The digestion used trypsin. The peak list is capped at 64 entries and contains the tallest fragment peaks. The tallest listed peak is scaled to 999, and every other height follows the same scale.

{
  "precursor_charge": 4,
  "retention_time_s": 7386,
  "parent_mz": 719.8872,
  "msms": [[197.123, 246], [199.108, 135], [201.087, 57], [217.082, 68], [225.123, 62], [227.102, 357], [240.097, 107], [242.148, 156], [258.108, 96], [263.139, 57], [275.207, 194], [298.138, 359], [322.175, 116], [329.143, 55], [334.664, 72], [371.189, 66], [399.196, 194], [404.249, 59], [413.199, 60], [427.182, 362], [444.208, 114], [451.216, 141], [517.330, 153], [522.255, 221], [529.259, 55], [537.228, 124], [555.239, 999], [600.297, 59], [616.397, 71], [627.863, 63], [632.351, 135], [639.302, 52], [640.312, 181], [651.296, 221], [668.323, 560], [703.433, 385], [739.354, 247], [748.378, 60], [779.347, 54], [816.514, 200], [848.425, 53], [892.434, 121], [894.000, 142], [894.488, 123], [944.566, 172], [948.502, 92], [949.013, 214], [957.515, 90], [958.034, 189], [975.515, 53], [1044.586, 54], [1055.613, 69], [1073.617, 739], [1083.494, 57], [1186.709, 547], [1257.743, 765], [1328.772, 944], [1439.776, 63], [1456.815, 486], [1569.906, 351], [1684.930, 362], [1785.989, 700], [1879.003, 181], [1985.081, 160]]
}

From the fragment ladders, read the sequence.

Precursor record: m/z 719.8872 | charge 4+ | neutral mass 2875.520 Da.

y series, read from the C-terminus, beginning at water plus a proton (19.018):
y2 275.207: +256.189 = tentatively K + K
y3 404.249: +129.042 = E
y4 517.330: +113.081 = L/I
y5 616.397: +99.067 = V
y6 703.433: +87.036 = S
y7 816.514: +113.081 = L/I
y8 944.566: +128.052 = Q
y9 1073.617: +129.051 = E
y10 1186.709: +113.092 = L/I
y11 1257.743: +71.034 = A
y12 1328.772: +71.029 = A
y13 1456.815: +128.043 = Q
y14 1569.906: +113.091 = L/I
y15 1684.930: +115.024 = D
y16 1785.989: +101.059 = T
y18 1985.081: +199.092 = a mass that would fit A + Q
Last y ion to MH+: 891.45 = an unread stretch

We read the b series from the N-terminus, starting from a proton (1.007):
b(n) 225.123: +224.116 = an unread stretch
b(n) 322.175: +97.052 = P
b(n) 451.216: +129.041 = E
b(n) 522.255: +71.039 = A
b(n) 651.296: +129.041 = E
b(n) 779.347: +128.051 = Q
b(n) 892.434: +113.087 = L/I

Partial sequence: [224.116]PEAEQL[199.092]TDLQAALEQLSVLE[256.189]. L = Leu or Ile.

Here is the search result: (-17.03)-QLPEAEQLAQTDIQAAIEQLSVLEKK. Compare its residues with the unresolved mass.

- (-17.03)-QL: calculated 224.116, observed 224.116
- AQ: calculated 199.096, observed 199.092
- KK: calculated 256.190, observed 256.189
Total: 2875.518 Da calculated, 2875.520 Da from the precursor.

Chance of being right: 99%
Peak annotations: PE-CO internal (199.108); EA internal (201.087); TD internal (217.082); b2 (225.123); PE internal (227.102); EQ-H2O internal (240.097); QL internal (242.148); EQ internal (258.108); y2 (275.207); PEA internal (298.138); b3 (322.175); AEQ internal (329.143); EQL internal (371.189); y3 (404.249); PEAE internal (427.182); b4 (451.216); y4 (517.330); b5 (522.255); PEAEQ internal (555.239); y5 (616.397); b6 (651.296); PEAEQL internal (668.323); y6 (703.433); b7 (779.347); y7 (816.514); b8 (892.434); y8 (944.566); y17-NH3++ (949.013); y17++ (957.515); y9-H2O (1055.613); y9 (1073.617); y10 (1186.709); y11 (1257.743); y12 (1328.772); y13 (1456.815); y14 (1569.906); y15 (1684.930); y16 (1785.989); y18 (1985.081)